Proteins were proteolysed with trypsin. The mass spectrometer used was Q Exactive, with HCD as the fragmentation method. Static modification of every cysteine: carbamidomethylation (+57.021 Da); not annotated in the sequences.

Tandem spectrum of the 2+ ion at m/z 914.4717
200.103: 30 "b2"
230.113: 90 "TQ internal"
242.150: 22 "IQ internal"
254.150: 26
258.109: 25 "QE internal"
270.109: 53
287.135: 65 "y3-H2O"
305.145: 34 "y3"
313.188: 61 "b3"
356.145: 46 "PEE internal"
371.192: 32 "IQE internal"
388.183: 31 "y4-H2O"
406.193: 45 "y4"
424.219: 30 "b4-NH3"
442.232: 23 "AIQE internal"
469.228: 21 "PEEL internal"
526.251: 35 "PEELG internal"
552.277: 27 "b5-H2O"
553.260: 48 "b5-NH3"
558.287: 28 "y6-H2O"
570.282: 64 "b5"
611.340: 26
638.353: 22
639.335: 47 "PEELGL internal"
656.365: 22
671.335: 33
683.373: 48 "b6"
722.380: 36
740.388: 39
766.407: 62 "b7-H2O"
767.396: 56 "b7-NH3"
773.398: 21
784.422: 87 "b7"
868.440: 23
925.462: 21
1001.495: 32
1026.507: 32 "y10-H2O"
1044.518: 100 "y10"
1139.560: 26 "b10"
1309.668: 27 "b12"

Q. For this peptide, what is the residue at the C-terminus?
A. Threonine [T].

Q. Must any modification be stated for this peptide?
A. No modification to report.

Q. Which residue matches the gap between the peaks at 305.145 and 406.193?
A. That is a gap of 101.048, so it matches threonine (T) (residue mass 101.048).

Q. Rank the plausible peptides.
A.
1) QAIQELTPEELGLTQGT	near certain, 98%

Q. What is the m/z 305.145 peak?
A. Peak at m/z 305.145, assigned y3: the last 3 residues (QGT), charge 1+.